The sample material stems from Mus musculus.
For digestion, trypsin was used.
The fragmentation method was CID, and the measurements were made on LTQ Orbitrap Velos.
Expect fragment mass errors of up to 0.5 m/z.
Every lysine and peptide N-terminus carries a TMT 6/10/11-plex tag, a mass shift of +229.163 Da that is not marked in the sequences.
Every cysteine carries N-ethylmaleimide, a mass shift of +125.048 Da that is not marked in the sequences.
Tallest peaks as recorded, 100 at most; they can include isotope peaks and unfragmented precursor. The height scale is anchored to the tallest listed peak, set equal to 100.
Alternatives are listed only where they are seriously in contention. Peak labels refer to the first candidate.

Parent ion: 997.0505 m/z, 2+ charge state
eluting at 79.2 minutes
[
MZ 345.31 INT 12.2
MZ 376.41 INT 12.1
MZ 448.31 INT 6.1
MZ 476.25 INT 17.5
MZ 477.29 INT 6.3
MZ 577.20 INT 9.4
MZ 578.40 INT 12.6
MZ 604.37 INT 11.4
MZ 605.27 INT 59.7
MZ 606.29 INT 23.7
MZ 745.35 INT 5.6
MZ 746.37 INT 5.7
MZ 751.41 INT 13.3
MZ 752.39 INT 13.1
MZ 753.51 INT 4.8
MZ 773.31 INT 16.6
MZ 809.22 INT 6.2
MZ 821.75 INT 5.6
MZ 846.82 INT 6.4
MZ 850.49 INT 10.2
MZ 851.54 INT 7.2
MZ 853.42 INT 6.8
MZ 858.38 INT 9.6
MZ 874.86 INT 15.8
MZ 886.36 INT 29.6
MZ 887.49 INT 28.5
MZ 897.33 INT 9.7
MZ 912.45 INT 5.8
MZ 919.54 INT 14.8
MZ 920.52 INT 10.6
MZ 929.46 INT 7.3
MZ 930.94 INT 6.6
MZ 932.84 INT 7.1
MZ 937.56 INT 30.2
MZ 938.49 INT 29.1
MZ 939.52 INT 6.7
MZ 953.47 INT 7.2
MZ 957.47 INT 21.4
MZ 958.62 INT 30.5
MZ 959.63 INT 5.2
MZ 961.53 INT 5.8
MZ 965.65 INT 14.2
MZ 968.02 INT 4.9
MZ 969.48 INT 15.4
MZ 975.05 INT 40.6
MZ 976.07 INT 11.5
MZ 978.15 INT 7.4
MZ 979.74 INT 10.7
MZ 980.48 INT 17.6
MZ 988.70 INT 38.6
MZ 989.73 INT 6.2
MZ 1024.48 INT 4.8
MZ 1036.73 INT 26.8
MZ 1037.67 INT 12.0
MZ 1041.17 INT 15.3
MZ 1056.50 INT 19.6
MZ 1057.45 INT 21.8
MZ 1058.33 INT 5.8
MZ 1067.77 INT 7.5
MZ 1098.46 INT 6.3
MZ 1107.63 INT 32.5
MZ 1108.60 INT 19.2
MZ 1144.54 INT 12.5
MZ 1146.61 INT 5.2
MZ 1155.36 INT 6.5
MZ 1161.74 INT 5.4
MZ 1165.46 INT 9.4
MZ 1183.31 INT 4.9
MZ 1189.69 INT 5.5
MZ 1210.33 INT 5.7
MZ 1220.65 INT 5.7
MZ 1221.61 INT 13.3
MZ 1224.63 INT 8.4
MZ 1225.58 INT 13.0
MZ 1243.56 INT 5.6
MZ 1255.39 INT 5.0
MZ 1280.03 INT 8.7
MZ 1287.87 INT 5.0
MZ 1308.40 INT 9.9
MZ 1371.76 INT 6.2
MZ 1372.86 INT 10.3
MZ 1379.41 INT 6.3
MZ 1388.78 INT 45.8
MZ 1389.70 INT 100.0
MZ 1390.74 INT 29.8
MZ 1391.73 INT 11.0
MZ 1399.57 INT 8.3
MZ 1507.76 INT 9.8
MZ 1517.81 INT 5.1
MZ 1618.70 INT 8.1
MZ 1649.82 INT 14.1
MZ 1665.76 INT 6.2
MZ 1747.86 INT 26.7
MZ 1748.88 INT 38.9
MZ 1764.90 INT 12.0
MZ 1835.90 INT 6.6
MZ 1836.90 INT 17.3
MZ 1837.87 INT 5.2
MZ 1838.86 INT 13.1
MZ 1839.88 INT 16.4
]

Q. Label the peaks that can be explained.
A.
345.31 b(1)
376.41 y(1)
448.31 a(2)
476.25 b(2)
477.29 b(2) 13C
577.20 a(3)
604.37 y(3)
605.27 b(3)
606.29 b(3) 13C
745.35 a(5)
751.41 y(4)
773.31 b(5)
850.49 y(5)
851.54 y(5) 13C
858.38 a(6)
886.36 b(6)
919.54 y(6)-18
929.46 a(7)
937.56 y(6)
957.47 b(7)
1036.73 y(7)
1037.67 y(7) 13C
1056.50 b(8)
1107.63 y(8)
1108.60 y(8) 13C
1220.65 y(9)
1224.63 b(10)-18
1388.78 y(11)
1389.70 b(11)
1390.74 b(11) 13C
1517.81 y(12)

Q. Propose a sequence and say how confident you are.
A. DMEPALAVSVFNNK - 99%

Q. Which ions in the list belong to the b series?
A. b1, b2, b3, b5, b6, b7, b8 and b11.

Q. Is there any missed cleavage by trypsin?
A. No, none.

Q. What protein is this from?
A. Torsin-1A (Tor1a, Q9ER39), residues 236 to 249.